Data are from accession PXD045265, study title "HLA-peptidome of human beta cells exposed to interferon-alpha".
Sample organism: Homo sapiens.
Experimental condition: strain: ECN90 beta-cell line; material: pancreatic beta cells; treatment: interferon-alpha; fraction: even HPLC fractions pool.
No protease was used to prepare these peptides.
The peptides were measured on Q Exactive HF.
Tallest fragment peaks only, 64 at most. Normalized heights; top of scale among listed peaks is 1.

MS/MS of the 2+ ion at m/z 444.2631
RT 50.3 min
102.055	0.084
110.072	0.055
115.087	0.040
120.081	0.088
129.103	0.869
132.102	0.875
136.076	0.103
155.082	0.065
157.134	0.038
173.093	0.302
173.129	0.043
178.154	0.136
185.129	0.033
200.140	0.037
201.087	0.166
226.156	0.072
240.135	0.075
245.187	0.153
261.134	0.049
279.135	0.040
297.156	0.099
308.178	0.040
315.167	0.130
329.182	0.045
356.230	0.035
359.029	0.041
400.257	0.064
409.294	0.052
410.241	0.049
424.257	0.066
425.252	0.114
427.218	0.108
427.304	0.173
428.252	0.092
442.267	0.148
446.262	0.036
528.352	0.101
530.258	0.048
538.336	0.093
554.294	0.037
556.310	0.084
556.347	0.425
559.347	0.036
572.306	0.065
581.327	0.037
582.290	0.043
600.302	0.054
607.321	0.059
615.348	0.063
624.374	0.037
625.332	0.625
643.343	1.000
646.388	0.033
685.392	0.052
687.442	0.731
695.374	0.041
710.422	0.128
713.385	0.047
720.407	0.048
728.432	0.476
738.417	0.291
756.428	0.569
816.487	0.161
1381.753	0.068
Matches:
- AEKLGGSLI (near certain, 99%)
Theoretical neutral mass: 886.5124 Da | Cleavages seen: 7 of 8 | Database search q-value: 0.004 | Taxon: Homo sapiens | Order taken from the database: none
Peak labels: 132.102 [y1] | 245.187 [y2] | 446.262 [y5] | 559.347 [y6] | 687.442 [y7] | 816.487 [y8] | 201.087 [b2] | 329.182 [b3] | 442.267 [b4] | 556.310 [b6] | 643.343 [b7] | 756.428 [b8] | 428.252 [y5-H2O] | 424.257 [b4-H2O] | 625.332 [b7-H2O] | 738.417 [b8-H2O] | 173.093 [a2] | 615.348 [a7] | 728.432 [a8] | 315.167 [internal LGGS] | 356.230 [internal KLGG] | 102.055 [Imm-E]